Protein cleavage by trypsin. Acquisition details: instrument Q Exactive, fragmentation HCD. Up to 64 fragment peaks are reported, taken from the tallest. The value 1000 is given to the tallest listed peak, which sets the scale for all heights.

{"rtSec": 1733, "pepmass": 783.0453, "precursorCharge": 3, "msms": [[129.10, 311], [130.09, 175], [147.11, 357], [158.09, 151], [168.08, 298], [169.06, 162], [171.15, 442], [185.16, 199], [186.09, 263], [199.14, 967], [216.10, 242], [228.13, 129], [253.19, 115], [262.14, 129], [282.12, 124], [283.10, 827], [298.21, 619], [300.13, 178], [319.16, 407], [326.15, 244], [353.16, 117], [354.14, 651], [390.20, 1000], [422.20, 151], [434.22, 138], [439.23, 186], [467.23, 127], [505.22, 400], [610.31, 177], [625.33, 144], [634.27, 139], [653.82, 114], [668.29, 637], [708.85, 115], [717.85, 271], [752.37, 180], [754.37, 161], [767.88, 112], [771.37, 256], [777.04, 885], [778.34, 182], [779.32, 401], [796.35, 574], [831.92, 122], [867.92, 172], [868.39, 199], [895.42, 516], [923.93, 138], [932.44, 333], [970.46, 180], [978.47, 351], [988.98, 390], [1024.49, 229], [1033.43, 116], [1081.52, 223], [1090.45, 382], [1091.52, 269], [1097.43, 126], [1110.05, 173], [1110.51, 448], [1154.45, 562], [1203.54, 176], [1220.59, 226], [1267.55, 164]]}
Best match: QGNAIERPEIESQVQYDAGDK
Probability correct: 0.99
Mods: none
Chemical formula: C98H155N29O38
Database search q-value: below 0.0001
Observed mass: 2346.114 Da
Fragment annotation:
129.10 → y1-H2O
130.09 → y1-NH3
147.11 → y1
158.09 → a2
168.08 → b2-H2O
169.06 → b2-NH3
186.09 → b2
216.10 → internal SQ
228.13 → internal QV
262.14 → y2
282.12 → b3-H2O
283.10 → b3-NH3
300.13 → b3
319.16 → y3
353.16 → b4-H2O
354.14 → b4-NH3
390.20 → y4
467.23 → b5-NH3
505.22 → y5
610.31 → b11-H2O 2+
653.82 → b12-H2O 2+
668.29 → y6
717.85 → b13-H2O 2+
752.37 → b7-NH3
767.88 → b14-NH3 2+
777.04 → precursor-H2O 3+
778.34 → y7-H2O
779.32 → y7-NH3
796.35 → y7
831.92 → b15-NH3 2+
867.92 → y15 2+
895.42 → y8
923.93 → y16-NH3 2+
932.44 → y16 2+
970.46 → b17-H2O 2+
978.47 → b9-NH3
988.98 → y17 2+
1024.49 → y18 2+
1081.52 → y19 2+
1110.51 → y10
1220.59 → b11-NH3